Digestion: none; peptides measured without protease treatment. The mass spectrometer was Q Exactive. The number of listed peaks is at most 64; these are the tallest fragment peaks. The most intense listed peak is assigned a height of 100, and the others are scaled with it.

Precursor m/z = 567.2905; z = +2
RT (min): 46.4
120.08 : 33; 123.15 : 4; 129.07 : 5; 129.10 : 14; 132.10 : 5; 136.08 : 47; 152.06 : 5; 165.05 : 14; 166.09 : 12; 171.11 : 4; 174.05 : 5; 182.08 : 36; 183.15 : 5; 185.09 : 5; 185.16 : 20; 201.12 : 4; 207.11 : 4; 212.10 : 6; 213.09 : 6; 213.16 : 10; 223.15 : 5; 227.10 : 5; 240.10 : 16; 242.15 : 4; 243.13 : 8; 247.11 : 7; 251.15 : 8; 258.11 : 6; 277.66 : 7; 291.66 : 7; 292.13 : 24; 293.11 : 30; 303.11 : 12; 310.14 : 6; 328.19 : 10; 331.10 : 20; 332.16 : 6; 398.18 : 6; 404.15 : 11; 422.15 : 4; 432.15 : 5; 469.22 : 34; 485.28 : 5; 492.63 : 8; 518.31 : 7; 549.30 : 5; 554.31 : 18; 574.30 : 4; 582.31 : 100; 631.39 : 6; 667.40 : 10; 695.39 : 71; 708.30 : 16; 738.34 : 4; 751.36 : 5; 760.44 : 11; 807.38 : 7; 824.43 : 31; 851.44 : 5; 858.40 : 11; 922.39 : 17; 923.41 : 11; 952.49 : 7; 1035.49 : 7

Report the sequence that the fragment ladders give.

The precursor, m/z 567.2905 with charge state 2+, has neutral mass 1132.566 Da.

From a start of one proton (1.007), the b ions read from the N-terminal end:
b2 251.15: +250.14 = a gap that fits H + L/I (order open)
b3 398.18: +147.03 = M(+15.99)
b4 469.22: +71.04 = A
b5 582.31: +113.09 = L/I
b6 695.39: +113.08 = L/I
b7 824.43: +129.04 = E
b8 952.49: +128.06 = Q
Beyond the last b ion, up to the whole peptide (MH+, less water): 163.07 = Y

From these steps alone: [250.14]M[Oxidation]ALLEQY. Each L may be isoleucine.

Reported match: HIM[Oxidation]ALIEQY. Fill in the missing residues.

250.14: HI, 250.143 by calculation
Whole peptide: calculated 1132.559 Da, measured 1132.566.

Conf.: confident
Ion assignments: 182.08: y1 | 310.14: y2 | 251.15: b2 | 398.18: b3 | 469.22: b4 | 582.31: b5 | 291.66: b5++ | 695.39: b6 | 824.43: b7 | 952.49: b8 | 292.13: y2-H2O | 293.11: y2-NH3 | 422.15: y3-NH3 | 518.31: b5-CH4SO | 631.39: b6-CH4SO | 760.44: b7-CH4SO | 223.15: a2 | 554.31: a5 | 667.40: a6 | 240.10: internal EQ-H2O | 243.13: internal IE | 258.11: internal EQ | 332.16: internal IM[Oxidation]A | 136.08: imm Y